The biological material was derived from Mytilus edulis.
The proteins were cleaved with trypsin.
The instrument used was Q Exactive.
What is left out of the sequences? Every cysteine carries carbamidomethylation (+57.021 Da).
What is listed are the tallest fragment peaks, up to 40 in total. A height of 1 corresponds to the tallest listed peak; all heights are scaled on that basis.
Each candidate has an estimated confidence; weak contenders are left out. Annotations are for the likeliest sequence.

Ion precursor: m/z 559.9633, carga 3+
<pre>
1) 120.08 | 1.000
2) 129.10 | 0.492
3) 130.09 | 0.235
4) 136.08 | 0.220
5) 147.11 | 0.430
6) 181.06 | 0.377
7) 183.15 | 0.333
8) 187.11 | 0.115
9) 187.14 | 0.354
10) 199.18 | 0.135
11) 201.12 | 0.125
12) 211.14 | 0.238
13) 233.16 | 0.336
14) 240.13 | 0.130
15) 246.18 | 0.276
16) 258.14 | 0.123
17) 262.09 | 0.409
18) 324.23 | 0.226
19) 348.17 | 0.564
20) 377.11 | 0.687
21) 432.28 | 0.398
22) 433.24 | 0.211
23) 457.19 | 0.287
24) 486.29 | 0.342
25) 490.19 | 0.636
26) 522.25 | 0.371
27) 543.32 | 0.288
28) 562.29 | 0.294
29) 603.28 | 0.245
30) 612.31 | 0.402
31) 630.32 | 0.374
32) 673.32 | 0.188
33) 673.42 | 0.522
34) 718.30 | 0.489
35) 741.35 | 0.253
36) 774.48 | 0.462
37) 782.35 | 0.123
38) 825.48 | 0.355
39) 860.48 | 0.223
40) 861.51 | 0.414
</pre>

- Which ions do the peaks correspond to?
  147.11 → y1 +K
246.18 → y2 +V
432.28 → y4 +SV
673.42 → y6 +IQ
774.48 → y7 +T
861.51 → y8 +S
262.09 → b2 +NM(+15.99)
377.11 → b3 +D
490.19 → b4 +L
603.28 → b5 +L
718.30 → b6 +D
129.10 → y1-H2O
130.09 → y1-NH3
543.32 → y5-NH3
187.11 → internal VS

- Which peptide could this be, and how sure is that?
    NM(+15.99)DLLDVSTIQSVVK [99%]

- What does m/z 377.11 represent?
  The annotation at m/z 377.11 is b3, which stands for the first 3 residues (NMD), charge 1+.